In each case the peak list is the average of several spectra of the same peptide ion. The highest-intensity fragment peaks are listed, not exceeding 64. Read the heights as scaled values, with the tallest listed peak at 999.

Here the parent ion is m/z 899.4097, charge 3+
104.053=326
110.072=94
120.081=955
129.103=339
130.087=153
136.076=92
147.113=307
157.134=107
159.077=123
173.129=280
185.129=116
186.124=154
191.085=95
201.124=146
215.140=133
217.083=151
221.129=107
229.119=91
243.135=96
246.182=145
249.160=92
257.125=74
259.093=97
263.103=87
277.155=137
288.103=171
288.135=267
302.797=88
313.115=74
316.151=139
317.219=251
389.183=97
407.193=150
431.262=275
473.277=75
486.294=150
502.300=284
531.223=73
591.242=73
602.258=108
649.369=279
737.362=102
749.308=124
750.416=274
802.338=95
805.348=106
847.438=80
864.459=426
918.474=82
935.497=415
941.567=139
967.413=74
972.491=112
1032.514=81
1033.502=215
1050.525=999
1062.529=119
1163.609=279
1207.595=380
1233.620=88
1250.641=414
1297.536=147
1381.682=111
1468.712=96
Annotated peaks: 147.113 -> y1 | 246.182 -> y2 | 317.219 -> y3 | 431.262 -> y4 | 502.300 -> y5 | 649.369 -> y6 | 750.416 -> y7 | 864.459 -> y8 | 935.497 -> y9 | 1050.525 -> y10 | 1163.609 -> y11 | 1250.641 -> y12 | 1381.682 -> y13 | 1468.712 -> y14 | 159.077 -> b2 | 407.193 -> b4 | 129.103 -> y1-H2O | 130.087 -> y1-NH3 | 847.438 -> y8-NH3 | 918.474 -> y9-NH3 | 1032.514 -> y10-H2O | 1033.502 -> y10-NH3 | 1233.620 -> y12-NH3 | 288.135 -> b3-H2O | 389.183 -> b4-H2O | 591.242 -> b6-H2O | 749.308 -> b8-H2O | 967.413 -> b10-H2O | 1297.536 -> b14-H2O | 173.129 -> internal-SI-CO | 201.124 -> internal-SI | 229.119 -> internal-ID | 257.125 -> internal-ANA | 263.103 -> internal-FD | 316.151 -> internal-SID | 104.053 -> immonium M | 120.081 -> immonium F
Leading candidate: GTFTSDGTAFDGASMSIDANTFANAVK
How sure: 99%
Mods: none | Formula: C115H174N30O43S | Monoisotopic mass: 2695.2072 Da | Intensity explained: 73% | Bonds covered: 16 of 26

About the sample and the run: The sample was obtained from Escherichia coli. The fragments were produced by HCD.